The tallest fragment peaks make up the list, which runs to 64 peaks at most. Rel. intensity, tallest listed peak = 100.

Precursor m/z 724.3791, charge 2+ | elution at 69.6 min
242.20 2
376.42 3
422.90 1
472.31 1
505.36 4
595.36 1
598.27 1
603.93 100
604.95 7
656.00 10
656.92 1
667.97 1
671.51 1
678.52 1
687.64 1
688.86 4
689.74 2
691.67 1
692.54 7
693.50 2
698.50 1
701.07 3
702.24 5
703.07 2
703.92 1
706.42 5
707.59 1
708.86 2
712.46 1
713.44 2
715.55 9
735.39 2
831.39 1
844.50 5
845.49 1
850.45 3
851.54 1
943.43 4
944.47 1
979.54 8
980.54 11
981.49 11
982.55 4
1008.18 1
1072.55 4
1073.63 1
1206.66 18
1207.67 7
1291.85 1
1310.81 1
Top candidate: IQPQMDMVEK[TMT6plex]
P(correct): 99%
Modifications: a TMT 6/10/11-plex tag on K10
Precursor mass error: +1.6 ppm
Cleavages seen: 7 of 9
Species: Homo sapiens
Neutral mass: 1446.744 Da
Order taken from the database: I1-Q2, P3-Q4
Peak annotations:
mz,ion
376.42,y(1)
505.36,y(2)
603.93,y(8)++
713.44,b(6)
715.55,p-H2O++
735.39,y(4)
844.50,b(7)
845.49,b(7) isotope
850.45,y(5)
851.54,y(5) isotope
943.43,b(8)
944.47,b(8) isotope
981.49,y(6)
982.55,y(6) isotope
1072.55,b(9)
1073.63,b(9) isotope
1206.66,y(8)
1207.67,y(8) isotope

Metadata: Sample organism: Homo sapiens. Conditions of this sample: material: GFP-trap pulldown from cultured cells; treatment: GFP-trap pull-down; method: TMT 10plex, high-pH fractionated, SPS-MS3, Proteome Discoverer result file. Digested with trypsin. Precursors were fragmented using CID. Fragment tolerance: 0.5 m/z.